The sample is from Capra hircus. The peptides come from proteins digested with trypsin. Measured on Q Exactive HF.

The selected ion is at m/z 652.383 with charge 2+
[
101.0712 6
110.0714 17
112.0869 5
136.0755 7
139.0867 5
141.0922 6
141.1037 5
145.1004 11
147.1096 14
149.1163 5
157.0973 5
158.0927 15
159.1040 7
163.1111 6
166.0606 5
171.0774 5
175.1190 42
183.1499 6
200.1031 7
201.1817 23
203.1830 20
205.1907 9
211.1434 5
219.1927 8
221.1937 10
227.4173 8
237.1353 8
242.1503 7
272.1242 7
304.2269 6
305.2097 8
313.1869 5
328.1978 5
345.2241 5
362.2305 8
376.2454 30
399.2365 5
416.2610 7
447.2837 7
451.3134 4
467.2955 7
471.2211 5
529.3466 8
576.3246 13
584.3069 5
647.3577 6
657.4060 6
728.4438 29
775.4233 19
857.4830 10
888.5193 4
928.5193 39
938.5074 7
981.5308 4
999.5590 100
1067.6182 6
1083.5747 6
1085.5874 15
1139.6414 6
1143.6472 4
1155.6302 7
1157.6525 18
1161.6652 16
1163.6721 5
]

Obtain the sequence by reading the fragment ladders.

Neutral mass 1302.751 Da (precursor m/z 652.383, 2+).

Here is the y series, read from the C-terminus and starting from water plus a proton (19.018):
y1 175.1190: +156.1012 = R
y3 345.2241: +170.1051 = possibly A + V, or G + L/I (order not shown)
y4 416.2610: +71.0369 = A
y5 529.3466: +113.0856 = L/I
y6 657.4060: +128.0594 = Q
y7 728.4438: +71.0378 = A
y8 857.4830: +129.0392 = E
y9 928.5193: +71.0363 = A
Gap between the last y ion and the whole peptide (MH+): 375.24 = A with the terminal +304.21

The b-ion series, read from the N-terminus, with a start of 1.007 (one proton):
b1 376.2454: +375.2381 = A with the terminal +304.21
b2 447.2837: +71.0383 = A
b3 576.3246: +129.0409 = E
b4 647.3577: +71.0331 = A
b5 775.4233: +128.0656 = Q
b6 888.5193: +113.0960 = L/I

The steps fix [iTRAQ8plex]-AAEAQLA<170.1051>R, where a mass stands for residues that they leave open. L stands for leucine or isoleucine, which have the same mass.

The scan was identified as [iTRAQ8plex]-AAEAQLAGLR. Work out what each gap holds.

GL weighs 170.106, for the gap of 170.1051.
Peptide mass: 1302.756 Da (calculated).

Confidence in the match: 0.99
Explained peaks: 101.07 -> imm. Q | 112.09 -> imm. R-NH3 | 158.09 -> y1-NH3+ | 175.12 -> y1+ | 200.10 -> AQ internal | 242.15 -> QL internal | 272.12 -> AEA internal | 305.21 -> whole tag | 313.19 -> AQL internal | 328.20 -> y3-NH3+ | 345.22 -> y3+ | 376.25 -> b1+ | 399.24 -> y4-NH3+ | 416.26 -> y4+ | 447.28 -> b2+ | 529.35 -> y5+ | 576.32 -> b3+ | 647.36 -> b4+ | 657.41 -> y6+ | 728.44 -> y7+ | 775.42 -> b5+ | 857.48 -> y8+ | 888.52 -> b6+ | 928.52 -> y9+ | 999.56 -> b8-NH3+